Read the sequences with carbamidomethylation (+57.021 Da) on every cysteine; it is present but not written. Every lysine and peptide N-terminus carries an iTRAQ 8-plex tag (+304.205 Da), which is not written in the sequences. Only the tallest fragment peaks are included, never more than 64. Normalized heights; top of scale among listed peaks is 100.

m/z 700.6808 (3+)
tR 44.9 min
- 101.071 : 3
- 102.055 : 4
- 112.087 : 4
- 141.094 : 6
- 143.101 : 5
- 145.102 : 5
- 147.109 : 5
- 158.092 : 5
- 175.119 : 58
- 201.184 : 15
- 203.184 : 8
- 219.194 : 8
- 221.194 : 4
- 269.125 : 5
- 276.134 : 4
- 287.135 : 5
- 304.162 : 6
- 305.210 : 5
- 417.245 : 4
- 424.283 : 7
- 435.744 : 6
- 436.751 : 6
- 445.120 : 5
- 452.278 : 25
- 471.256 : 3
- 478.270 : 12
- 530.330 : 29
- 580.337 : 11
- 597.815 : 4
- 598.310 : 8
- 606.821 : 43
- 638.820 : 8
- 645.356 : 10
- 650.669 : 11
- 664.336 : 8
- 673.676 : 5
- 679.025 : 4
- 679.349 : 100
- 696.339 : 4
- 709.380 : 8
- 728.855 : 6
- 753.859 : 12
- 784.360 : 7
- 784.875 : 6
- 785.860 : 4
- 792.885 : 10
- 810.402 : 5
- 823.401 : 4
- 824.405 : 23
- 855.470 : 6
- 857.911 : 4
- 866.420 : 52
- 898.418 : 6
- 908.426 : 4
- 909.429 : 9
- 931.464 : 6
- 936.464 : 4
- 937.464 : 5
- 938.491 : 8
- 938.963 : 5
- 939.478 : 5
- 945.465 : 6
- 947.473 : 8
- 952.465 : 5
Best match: FQEDQEM[+15.9949]ARDLIER (confidence 99%)
Modified residues: oxidation on M7
Error: -2.6 ppm
Bond coverage: 11 of 13
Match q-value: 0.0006
Measured neutral mass: 2099.021 Da
Residues whose order the peaks leave open: E6-M7, A8-R9
Matched peaks:
y1	175.119
y2	304.162
y3	417.245
y4	530.330
y5	645.356
y7++	436.751
y10++	638.820
y11++	696.339
b1	452.278
b2	580.337
b3	709.380
b4	824.405
b5	952.465
b10++	785.860
y1-NH3	158.092
y2-NH3	287.135
y7-NH3	855.470
y10-CH4SO++	606.821
y11-CH4SO++	664.336
a1	424.283
prec-CH4SO+++	679.349
Imm-Q	101.071
Imm-E	102.055
Imm-R-NH3	112.087
intact tag	305.210

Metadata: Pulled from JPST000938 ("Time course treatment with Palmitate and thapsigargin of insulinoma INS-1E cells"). The sample analysed here came from Rattus rattus. Experimental condition: material: INS-1E insulinoma cells; strain: INS-1E. enzyme=trypsin. Acquisition: HCD on LTQ Orbitrap Velos.